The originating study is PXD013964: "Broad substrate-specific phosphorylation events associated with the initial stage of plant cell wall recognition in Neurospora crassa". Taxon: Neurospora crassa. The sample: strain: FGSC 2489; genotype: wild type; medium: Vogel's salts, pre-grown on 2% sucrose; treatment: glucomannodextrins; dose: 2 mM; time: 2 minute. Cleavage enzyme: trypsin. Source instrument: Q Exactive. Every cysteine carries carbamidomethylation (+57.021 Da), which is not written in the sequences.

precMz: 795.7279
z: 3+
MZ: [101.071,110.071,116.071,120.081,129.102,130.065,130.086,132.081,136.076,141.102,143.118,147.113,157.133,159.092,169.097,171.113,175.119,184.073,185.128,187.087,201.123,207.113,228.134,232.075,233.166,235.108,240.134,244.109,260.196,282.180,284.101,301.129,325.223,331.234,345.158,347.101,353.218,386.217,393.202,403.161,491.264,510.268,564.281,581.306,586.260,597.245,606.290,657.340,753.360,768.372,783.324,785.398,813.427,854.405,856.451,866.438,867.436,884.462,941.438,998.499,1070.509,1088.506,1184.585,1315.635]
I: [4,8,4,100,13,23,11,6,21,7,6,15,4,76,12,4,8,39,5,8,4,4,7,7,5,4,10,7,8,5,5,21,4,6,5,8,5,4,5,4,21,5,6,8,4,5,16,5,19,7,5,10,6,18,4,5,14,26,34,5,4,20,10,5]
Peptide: APALGGNFGVWGGLFSTFDCAIK
Confidence in the match: firm
Competing matches: none
Intensity explained: 75%
Backbone bonds with an ion: 17 of 22
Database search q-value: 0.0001
Protein match: Mitochondrial import inner membrane translocase subunit tim17 (tim17, P59670)
Location: 56-78
Taxon: Neurospora crassa
Order not fixed by the main ion series: A1-P2, G5-N7, F8-G9
Peak assignments:
- 120.081: Imm-F
- 129.102: y1-H2O
- 130.086: y1-NH3
- 141.102: a2
- 143.118: LG-CO internal
- 147.113: y1
- 157.133: AL-CO internal
- 159.092: Imm-W
- 169.097: b2
- 171.113: LG internal
- 185.128: AL internal
- 207.113: FS-CO internal
- 228.134: LGG internal
- 232.075: CA internal
- 235.108: FS internal
- 240.134: b3
- 244.109: WG internal
- 260.196: y2
- 282.180: PAL internal
- 301.129: WGG internal
- 325.223: a4
- 331.234: y3
- 345.158: CAI internal
- 347.101: DCA internal
- 353.218: b4
- 491.264: y4
- 510.268: PALGGN internal
- 564.281: b7-NH3
- 581.306: b7
- 606.290: y5
- 753.360: y6
- 768.372: b9-NH3
- 785.398: b9
- 854.405: y7
- 867.436: b10-NH3
- 884.462: b10
- 941.438: y8
- 1088.506: y9
- 1184.585: b13
- 1315.635: y12